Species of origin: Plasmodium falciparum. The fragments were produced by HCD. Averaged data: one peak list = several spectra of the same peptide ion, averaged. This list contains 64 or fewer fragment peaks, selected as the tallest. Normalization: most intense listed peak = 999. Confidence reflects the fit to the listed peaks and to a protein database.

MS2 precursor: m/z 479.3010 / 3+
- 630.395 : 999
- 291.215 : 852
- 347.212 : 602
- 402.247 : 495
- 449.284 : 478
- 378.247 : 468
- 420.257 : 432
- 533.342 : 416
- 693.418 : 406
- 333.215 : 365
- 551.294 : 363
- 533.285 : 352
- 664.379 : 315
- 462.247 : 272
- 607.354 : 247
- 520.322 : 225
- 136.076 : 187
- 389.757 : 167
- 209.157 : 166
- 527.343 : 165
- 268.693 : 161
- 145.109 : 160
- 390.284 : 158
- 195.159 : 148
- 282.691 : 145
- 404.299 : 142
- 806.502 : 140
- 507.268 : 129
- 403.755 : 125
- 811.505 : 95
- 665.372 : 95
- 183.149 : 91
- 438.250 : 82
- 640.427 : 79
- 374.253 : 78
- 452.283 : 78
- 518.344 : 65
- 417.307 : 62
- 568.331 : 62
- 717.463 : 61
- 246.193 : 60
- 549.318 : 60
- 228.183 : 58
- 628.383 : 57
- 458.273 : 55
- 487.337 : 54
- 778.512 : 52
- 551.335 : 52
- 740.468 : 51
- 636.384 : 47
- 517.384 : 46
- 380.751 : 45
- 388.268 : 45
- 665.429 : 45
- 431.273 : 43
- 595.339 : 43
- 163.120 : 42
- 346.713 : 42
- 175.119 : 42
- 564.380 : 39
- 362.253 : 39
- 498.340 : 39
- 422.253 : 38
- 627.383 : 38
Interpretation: (+144.10)-K(+144.10)FEIPIEK(+144.10) (99%)
Mods: an iTRAQ 4-plex tag on the N-terminus, an iTRAQ 4-plex tag on K1 and an iTRAQ 4-plex tag on K8; Chemical formula: C60[13C]9H114N13[15N]3O16; Monoisotopic mass: 1434.8812 Da
Interpreted peaks:
- 630.395 : 999 y4
- 291.215 : 852 y1
- 347.212 : 602 b3(2+)
- 402.247 : 495 y2-H2O
- 449.284 : 478 none
- 378.247 : 468 none
- 420.257 : 432 y2
- 533.342 : 416 y3
- 693.418 : 406 b3
- 333.215 : 365 none
- 551.294 : 363 none
- 533.285 : 352 none
- 664.379 : 315 none
- 462.247 : 272 none
- 607.354 : 247 none
- 520.322 : 225 none
- 136.076 : 187 none
- 389.757 : 167 none
- 209.157 : 166 b1(2+)
- 527.343 : 165 none
- 268.693 : 161 none
- 145.109 : 160 tag ion
- 390.284 : 158 none
- 195.159 : 148 none
- 282.691 : 145 b2(2+)
- 404.299 : 142 none
- 806.502 : 140 b4
- 507.268 : 129 none
- 403.755 : 125 b4(2+)
- 811.505 : 95 none
- 665.372 : 95 none
- 183.149 : 91 none
- 438.250 : 82 none
- 640.427 : 79 none
- 374.253 : 78 none
- 452.283 : 78 b5(2+)
- 518.344 : 65 none
- 417.307 : 62 b1
- 568.331 : 62 none
- 717.463 : 61 none
- 246.193 : 60 none
- 549.318 : 60 none
- 228.183 : 58 none
- 628.383 : 57 none
- 458.273 : 55 none
- 487.337 : 54 none
- 778.512 : 52 a4
- 551.335 : 52 none
- 740.468 : 51 none
- 636.384 : 47 none
- 517.384 : 46 none
- 380.751 : 45 none
- 388.268 : 45 none
- 665.429 : 45 a3
- 431.273 : 43 none
- 595.339 : 43 none
- 163.120 : 42 none
- 346.713 : 42 none
- 175.119 : 42 none
- 564.380 : 39 b2
- 362.253 : 39 none
- 498.340 : 39 none
- 422.253 : 38 none
- 627.383 : 38 none